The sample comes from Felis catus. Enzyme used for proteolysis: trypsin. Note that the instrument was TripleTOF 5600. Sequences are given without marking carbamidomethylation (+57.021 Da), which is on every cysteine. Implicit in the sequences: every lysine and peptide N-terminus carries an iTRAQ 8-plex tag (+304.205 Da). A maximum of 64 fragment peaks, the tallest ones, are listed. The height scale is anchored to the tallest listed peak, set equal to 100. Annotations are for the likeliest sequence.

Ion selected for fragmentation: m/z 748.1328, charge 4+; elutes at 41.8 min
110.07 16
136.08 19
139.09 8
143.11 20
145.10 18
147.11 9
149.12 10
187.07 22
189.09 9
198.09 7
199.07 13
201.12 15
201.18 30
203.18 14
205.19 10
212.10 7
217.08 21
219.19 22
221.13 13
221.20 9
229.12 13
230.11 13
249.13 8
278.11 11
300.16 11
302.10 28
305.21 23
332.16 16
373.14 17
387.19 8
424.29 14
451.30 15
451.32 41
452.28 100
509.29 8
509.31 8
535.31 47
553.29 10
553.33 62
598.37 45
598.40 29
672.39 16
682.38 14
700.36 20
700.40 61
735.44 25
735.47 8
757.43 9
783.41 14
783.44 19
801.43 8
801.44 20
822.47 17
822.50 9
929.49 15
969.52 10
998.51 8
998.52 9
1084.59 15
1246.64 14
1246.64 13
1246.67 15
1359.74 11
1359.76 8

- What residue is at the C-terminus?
  Lysine, K.

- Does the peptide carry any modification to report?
  Modifications to report: none.

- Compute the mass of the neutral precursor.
  The expression (m/z − 1.00728) × 4 evaluates to 2988.502 Da.

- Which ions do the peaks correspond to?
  [(451.32, "y1+ +K"), (598.40, "y2+ +F"), (735.44, "y3+ +H"), (822.47, "y4+ +S"), (969.52, "y5+ +F"), (1246.64, "y7+ +YN"), (1359.74, "y8+ +L"), (452.28, "b1+ +F"), (553.33, "b2+ +T"), (700.40, "b3+ +F"), (801.44, "b4+ +T"), (929.49, "b5+ +Q"), (535.31, "b2-H2O+"), (682.38, "b3-H2O+"), (783.44, "b4-H2O+"), (998.52, "b6-H2O+"), (424.29, "a1+"), (672.39, "a3+"), (187.07, "int AD"), (189.09, "int SE-CO"), (199.07, "int SE-H2O"), (212.10, "int TQ-H2O"), (217.08, "int SE"), (230.11, "int TQ"), (278.11, "int YN"), (302.10, "int DAD"), (373.14, "int ADAD"), (110.07, "immonium H"), (136.08, "immonium Y"), (305.21, "intact tag")]

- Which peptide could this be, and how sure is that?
  FTFTQSEADADILYNFSHFK
Assignment confidence: confident

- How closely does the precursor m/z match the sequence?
  Referenced to the computed m/z of 748.1353, the error is -3.3 ppm.

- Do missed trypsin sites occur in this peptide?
  No.